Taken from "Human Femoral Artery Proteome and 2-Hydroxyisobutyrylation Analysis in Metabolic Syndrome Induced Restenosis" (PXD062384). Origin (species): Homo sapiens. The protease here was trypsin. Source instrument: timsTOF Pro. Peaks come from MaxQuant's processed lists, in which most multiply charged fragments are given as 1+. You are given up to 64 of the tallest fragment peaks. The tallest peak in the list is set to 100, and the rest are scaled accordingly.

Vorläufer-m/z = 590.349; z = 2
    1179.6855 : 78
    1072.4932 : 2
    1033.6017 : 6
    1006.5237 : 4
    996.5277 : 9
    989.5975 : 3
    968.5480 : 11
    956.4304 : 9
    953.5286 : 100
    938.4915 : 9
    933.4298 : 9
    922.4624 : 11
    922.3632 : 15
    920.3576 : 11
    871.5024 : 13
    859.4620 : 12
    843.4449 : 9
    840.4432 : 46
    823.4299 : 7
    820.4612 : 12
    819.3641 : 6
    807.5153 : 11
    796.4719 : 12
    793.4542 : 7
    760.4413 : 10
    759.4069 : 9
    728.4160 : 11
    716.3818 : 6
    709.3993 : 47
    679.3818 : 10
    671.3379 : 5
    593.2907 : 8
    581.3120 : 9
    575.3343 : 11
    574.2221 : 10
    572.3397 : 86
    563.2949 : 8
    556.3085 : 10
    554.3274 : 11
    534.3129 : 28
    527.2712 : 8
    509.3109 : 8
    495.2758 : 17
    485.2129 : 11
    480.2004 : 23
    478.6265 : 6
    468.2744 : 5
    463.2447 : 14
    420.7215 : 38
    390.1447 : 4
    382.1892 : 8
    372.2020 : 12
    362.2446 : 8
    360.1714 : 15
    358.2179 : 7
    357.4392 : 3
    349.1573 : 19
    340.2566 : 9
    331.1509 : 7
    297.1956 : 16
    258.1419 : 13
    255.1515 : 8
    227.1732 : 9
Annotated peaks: y8 = 953.5286 | y5 = 572.3397 | parent = 1179.6855 | y6 = 709.3993 | y7 = 840.4432 | y7^2 = 420.7215 | internal-MHPN = 480.2004 | internal-LLMH = 495.2758 | y5-H2O = 554.3274 | b2 = 227.1732 | b3 = 340.2566 | internal-LMH = 382.1892 | internal-LLM = 358.2179 | b9 = 1033.6017
Best match: LLLMHPNLTK [99%]
Modified residues: none
Elemental formula: C54H94N14O13S
Monoisotopic mass: 1178.6846 Da
Matched intensity: 51%
Bond coverage: 5 of 9
Protein match: Transmembrane protein 214 (TMEM214, Q6NUQ4)
Position in protein: 301-310
Precursor neutral mass: 1178.683 Da